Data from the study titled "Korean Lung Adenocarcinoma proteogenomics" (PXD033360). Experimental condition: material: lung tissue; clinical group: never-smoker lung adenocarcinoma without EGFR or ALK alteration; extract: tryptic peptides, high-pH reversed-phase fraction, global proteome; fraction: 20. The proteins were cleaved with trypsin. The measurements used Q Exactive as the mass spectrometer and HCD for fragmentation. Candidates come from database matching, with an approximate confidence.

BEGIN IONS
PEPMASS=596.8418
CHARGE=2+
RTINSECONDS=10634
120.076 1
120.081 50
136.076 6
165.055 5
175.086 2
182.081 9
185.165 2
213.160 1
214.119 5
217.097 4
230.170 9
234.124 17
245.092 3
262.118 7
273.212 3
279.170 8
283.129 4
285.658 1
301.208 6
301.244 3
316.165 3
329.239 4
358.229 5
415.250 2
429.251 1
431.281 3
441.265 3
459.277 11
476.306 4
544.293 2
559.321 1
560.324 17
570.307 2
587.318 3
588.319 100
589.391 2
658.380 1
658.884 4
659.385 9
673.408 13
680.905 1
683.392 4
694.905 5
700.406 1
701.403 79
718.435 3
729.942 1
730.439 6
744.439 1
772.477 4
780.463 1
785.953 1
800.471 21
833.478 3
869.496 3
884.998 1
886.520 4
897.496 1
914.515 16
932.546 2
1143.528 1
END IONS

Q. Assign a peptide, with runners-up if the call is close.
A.
  [+229.1629]-AGTELVNFL - firm

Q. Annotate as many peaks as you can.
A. imm. F (120.081); int LV-28 (185.165); int LV (213.160); int VN (214.119); cleaved tag (230.170); int NF-28 (234.124); int NF (262.118); a1 (273.212); y2 (279.170); b1 (301.208); b2 (358.229); a3 (431.281); b3-18 (441.265); b3 (459.277); a4 (560.324); b4-18 (570.307); b4 (588.319); a5 (673.408); b5-18 (683.392); b5 (701.403); a6 (772.477); b6 (800.471); a7 (886.520); b7-17 (897.496); b7 (914.515)

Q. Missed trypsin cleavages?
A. No.

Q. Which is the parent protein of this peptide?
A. Apolipoprotein A-II (APOA2, P02652), residues 79 to 87.

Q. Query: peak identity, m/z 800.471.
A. m/z 800.471 is labelled b6, which refers to the first 6 residues (AGTELV), charge 1+.